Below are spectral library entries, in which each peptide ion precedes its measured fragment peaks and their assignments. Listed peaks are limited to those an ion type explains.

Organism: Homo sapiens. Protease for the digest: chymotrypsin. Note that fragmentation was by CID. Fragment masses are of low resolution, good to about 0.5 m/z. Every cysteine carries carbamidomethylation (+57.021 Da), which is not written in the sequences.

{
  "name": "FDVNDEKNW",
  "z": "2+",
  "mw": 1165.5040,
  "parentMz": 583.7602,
  "ions": [[1019.43,0.11,"y8"],[963.38,0.32,"b8 13C"],[962.42,0.76,"b8"],[945.43,0.15,"b8-NH3"],[944.47,0.13,"b8-H2O"],[905.44,0.21,"y7 13C"],[904.40,0.76,"y7"],[848.39,0.26,"b7"],[806.33,0.19,"y6 13C"],[805.34,1.00,"y6"],[788.30,0.13,"y6-NH3"],[720.29,0.20,"b6"],[703.23,0.15,"b6-NH3"],[691.29,0.48,"y5"],[577.40,0.14,"y4 13C"],[576.28,0.36,"y4"],[574.61,0.59,"precursor-H2O 2+"],[476.22,0.17,"b4"],[452.76,0.21,"y7 2+"],[447.26,0.23,"y3"],[362.21,0.23,"b3"],[319.16,0.14,"y2"],[263.13,0.41,"b2"],[235.14,0.17,"a2"],[205.13,0.32,"y1"]]
}
Probability: 99%

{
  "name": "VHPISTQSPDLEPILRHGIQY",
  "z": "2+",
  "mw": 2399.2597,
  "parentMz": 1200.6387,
  "ions": [[1954.91,0.11,"y17 13C"],[1953.93,0.09,"y17"],[1638.85,0.19,"y14 13C"],[1637.87,0.17,"y14"],[1551.80,0.26,"y13 13C"],[1550.79,0.33,"y13"],[1339.79,0.24,"y11 13C"],[1338.76,0.33,"y11"],[1305.67,0.13,"b12 13C"],[1304.68,0.25,"b12"],[1286.56,0.12,"b12-H2O"],[1226.69,0.10,"y10 13C"],[1225.63,0.10,"y10"],[1175.58,0.07,"b11"],[1142.09,0.10,"y20-H2O 2+"],[1110.39,0.33,"b20 2+"],[1097.61,0.28,"y9 13C"],[1096.62,0.42,"y9"],[1082.57,1.00,"y19 2+"],[1063.58,0.11,"b10 13C"],[1062.51,0.20,"b10"],[1046.32,0.20,"b19 2+"],[977.68,0.10,"y17 2+"],[886.49,0.11,"y7"],[851.59,0.07,"b8 13C"],[850.40,0.12,"b8"],[773.45,0.10,"y6"]]
}
Probability: 99%

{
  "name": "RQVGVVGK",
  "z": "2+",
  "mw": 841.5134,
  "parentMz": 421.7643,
  "ions": [[697.43,0.12,"b7 13C"],[696.43,0.48,"b7"],[640.40,0.20,"b6 13C"],[639.42,1.00,"b6"],[540.36,0.56,"b5"],[441.28,0.09,"b4"],[412.65,0.75,"precursor-H2O 2+"],[384.18,0.19,"b3"],[356.29,0.10,"a3"],[303.24,0.25,"y3"],[204.15,0.40,"y2"],[186.12,0.16,"y2-H2O"],[147.11,0.10,"y1"],[129.15,0.18,"a1 or y1-H2O"]]
}
Probability: 99%

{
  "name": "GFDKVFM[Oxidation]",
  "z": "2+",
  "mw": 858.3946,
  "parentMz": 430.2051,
  "ions": [[695.38,0.05,"b6 13C"],[694.34,0.22,"b6"],[656.27,0.21,"y5 13C"],[655.30,1.00,"y5"],[548.37,0.03,"b5 13C"],[547.33,0.17,"b5"],[541.31,0.02,"y4 13C"],[540.30,0.09,"y4"],[448.17,0.05,"b4"],[421.18,0.20,"precursor-H2O 2+"],[413.22,0.04,"y3 13C"],[412.23,0.18,"y3"],[394.20,0.02,"y3-H2O"],[320.14,0.07,"b3"],[313.16,0.21,"y2"],[205.11,0.24,"b2"],[177.15,0.29,"a2"],[166.06,0.09,"y1"]]
}
Probability: 99%